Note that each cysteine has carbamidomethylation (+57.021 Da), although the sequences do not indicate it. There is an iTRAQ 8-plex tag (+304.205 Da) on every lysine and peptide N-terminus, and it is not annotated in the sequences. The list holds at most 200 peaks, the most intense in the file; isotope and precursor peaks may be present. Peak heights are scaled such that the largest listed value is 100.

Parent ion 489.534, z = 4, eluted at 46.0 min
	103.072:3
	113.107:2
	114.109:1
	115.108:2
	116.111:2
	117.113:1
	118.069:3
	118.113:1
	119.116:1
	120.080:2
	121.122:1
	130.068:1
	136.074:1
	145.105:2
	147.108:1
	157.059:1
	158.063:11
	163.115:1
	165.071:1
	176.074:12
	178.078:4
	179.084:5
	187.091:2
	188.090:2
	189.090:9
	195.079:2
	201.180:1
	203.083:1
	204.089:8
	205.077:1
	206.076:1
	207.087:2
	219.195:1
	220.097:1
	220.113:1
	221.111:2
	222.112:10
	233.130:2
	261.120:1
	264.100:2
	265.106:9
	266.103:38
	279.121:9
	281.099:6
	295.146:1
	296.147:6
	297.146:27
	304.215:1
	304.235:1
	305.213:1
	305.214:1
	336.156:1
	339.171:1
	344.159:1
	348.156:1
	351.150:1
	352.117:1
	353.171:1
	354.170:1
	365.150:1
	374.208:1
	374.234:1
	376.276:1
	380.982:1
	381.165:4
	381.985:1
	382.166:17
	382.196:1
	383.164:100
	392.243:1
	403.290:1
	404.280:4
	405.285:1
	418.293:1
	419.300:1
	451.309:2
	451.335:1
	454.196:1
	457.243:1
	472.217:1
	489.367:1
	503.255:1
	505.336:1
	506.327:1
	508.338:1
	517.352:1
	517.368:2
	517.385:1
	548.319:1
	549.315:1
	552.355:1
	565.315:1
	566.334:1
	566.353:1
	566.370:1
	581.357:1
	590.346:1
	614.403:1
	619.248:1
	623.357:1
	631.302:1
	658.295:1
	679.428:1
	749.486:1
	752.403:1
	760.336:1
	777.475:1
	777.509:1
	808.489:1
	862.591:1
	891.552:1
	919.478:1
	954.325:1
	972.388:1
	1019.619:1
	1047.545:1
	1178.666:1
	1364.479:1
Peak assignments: y2+ 566.353, y3+ 679.428, y7+ 1178.666, b1+ 404.280, b2+ 517.368, b4+ 777.475, b6+ 1019.619, y2-NH3+ 549.315, y6-H2O+ 1047.545, a4+ 749.486, imm(Y) 136.074, cleaved tag 305.213, tag reporter 113.107, tag reporter 114.109, tag reporter 115.108, tag reporter 116.111, tag reporter 117.113, tag reporter 118.113, tag reporter 119.116, tag reporter 121.122, b1+ isotope 405.285
Best match: VLPYLEQELDK, 0.60; else anything else, 0.40

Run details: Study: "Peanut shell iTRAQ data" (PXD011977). The biological source of the sample is Arachis hypogaea. Recorded for this sample: run type: fraction series; material: shell; extract: high-pH reversed-phase peptide fraction; itraq channels: mixed treatment conditions. Protease used: trypsin. The instrument used was TripleTOF 5600.